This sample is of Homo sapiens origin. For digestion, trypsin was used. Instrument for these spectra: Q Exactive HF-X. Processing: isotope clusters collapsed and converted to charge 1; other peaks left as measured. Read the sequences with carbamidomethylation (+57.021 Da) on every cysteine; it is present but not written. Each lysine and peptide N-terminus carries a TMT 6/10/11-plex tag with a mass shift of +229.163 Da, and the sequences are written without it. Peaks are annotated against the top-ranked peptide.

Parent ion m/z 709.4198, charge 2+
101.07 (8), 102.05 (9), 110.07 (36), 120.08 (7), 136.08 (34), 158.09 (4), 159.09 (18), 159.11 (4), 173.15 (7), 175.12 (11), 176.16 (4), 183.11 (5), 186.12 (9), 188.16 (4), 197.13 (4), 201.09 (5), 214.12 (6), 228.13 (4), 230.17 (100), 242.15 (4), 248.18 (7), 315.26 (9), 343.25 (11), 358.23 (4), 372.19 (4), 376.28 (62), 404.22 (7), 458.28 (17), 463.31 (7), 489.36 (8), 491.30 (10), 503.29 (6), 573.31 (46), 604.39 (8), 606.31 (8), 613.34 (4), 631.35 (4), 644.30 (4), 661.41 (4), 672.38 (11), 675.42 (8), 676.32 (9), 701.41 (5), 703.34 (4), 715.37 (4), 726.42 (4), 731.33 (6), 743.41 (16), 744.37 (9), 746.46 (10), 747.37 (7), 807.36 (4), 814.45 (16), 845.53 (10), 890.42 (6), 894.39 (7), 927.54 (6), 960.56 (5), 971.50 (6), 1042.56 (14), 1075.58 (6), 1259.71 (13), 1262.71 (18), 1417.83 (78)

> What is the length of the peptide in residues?
A total of 9 residues.

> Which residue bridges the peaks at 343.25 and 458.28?
Gap: 115.03 | Match: aspartate (D) | Residue mass: 115.03

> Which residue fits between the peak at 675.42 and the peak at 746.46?
Peak-to-peak difference 71.04; matches alanine (A), residue mass 71.04.

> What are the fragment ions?
y(1) 376.28; y(2) 491.30; y(3) 604.39; y(4) 675.42; y(5) 746.46; y(6) 845.53; y(7) 960.56; y(8) 1075.58; b(1) 343.25; b(2) 458.28; b(3) 573.31; b(4) 672.38; b(5) 743.41; b(6) 814.45; b(7) 927.54; b(8) 1042.56; a(1) 315.26; p 1417.83; internal VAA 242.15; cleaved tag 230.17

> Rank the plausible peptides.
IDDVAALDK (confidence 99%)

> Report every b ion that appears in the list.
b1, b2, b3, b4, b5, b6, b7 and b8.

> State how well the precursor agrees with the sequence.
The theoretical value, m/z 709.4188, yields a relative error of +1.4 ppm.

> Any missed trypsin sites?
The peptide contains none.

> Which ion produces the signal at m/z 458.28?
The peak at m/z 458.28 is assigned to b(2), which represents the first 2 residues (ID), charge 1+.